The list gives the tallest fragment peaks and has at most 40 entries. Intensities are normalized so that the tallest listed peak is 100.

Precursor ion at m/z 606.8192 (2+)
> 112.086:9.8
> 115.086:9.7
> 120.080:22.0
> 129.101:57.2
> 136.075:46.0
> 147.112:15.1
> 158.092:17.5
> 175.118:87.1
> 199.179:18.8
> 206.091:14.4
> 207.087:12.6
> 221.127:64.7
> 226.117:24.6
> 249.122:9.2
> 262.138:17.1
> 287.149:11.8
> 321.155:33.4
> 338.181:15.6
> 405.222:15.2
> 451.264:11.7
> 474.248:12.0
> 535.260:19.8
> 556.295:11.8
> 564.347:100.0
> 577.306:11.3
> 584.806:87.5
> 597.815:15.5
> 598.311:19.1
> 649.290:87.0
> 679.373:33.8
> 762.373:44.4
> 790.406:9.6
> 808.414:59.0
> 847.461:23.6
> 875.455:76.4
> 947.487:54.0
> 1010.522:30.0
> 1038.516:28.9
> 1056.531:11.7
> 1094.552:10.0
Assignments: 564.347 [y4] | 175.118 [y1] | 649.290 [b5] | 875.455 [b7] | 221.127 [a2] | 808.414 [y6] | 947.487 [y7-17] | 136.075 [imm(Y)] | 762.373 [b6] | 679.373 [y5] | 321.155 [y2-17] | 1010.522 [a8] | 1038.516 [b8] | 847.461 [a7] | 120.080 [imm(F)] | 598.311 [p-17(2+)] | 158.092 [y1-17] | 338.181 [y2] | 597.815 [p-18(2+)] | 405.222 [b3] | 474.248 [y7-17(2+)] | 556.295 [y8(2+)] | 451.264 [y3] | 1094.552 [y8-17] | 112.086 [imm(R-17)] | 790.406 [y6-18] | 249.122 [b2]
Assignment: TFREDLLYR
Reliability: confident
Molecular formula: C55H85N15O16; Precursor error: -5.0 ppm; Intensity explained: 75%; Backbone bonds with an ion: 8 of 8; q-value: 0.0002; Organism: Flavobacterium johnsoniae; Neutral mass: 1211.624 Da

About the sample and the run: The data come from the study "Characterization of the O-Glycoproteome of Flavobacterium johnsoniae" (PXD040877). In terms of species, the sample is from Flavobacterium johnsoniae UW101. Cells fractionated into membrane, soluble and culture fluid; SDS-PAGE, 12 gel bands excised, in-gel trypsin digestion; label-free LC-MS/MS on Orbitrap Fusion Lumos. Conditions of this sample: strain: UW101; material: soluble fraction; extract: SDS-PAGE gel bands, trypsin digest. The protease here was trypsin. Which instrument? Orbitrap Fusion Lumos.